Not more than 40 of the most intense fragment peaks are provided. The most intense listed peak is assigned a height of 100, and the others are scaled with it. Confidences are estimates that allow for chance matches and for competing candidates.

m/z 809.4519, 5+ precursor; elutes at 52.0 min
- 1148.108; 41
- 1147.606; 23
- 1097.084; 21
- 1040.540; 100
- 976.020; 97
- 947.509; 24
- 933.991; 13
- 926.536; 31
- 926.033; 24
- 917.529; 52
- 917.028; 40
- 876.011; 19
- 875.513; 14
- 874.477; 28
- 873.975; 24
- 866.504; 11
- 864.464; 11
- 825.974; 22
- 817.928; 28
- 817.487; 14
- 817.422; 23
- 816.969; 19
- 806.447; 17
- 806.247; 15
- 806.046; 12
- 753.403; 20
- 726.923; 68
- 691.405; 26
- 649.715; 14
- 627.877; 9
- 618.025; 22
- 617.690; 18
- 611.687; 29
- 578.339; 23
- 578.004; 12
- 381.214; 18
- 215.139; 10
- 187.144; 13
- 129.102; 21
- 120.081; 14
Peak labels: y18^2 (1040.540); y17^2 (976.020); b13^2 (726.923); b17-H2O^2 13C (917.529); y20^2 13C (1148.108); b17-H2O^2 (917.028); b17^2 13C (926.536); y15^2 13C (874.477); b12^2 (691.405); b17^2 (926.033); y16^2 (947.509); y15^2 (873.975); y20^2 (1147.606); b17^3 13C (618.025); b15^2 (825.974); y19^2 (1097.084); y13^2 (753.403); b15-H2O^2 (816.969); b16^2 13C (876.011); b17^3 (617.690); parent-NH3^5 13C2 (806.447); parent-NH3^5 13C (806.247); b16^2 (875.513); immonium F (120.081); int. TI-CO (187.144); parent-NH3^5 (806.046); b16-H2O^2 (866.504); y23^3 (864.464); int. TI (215.139)
Likeliest peptide: KLPFLAHALYVQAPTVTIEGFLQALSLAVDKQFEER
Match probability: 0.90
Calculated monoisotopic mass: 4042.1932 Da
Precursor error: +7.4 ppm
Matched intensity: 80%
Bond coverage: 10 of 35
Protein's organism: Homo sapiens
Neutral mass: 4042.223 Da
Order taken from the database: K1-Q12, P14-T15, L22-Q23, A24-R36

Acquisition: The sample was sourced from Homo sapiens. Sample details: clinical group: histologically normal; time: fetal; material: ovary; extract: basic reversed-phase peptide fractionation; method: basic reversed-phase fractionation, LTQ Orbitrap Velos; fraction: 04. Peptides were generated by digestion with trypsin. The fragmentation method was HCD.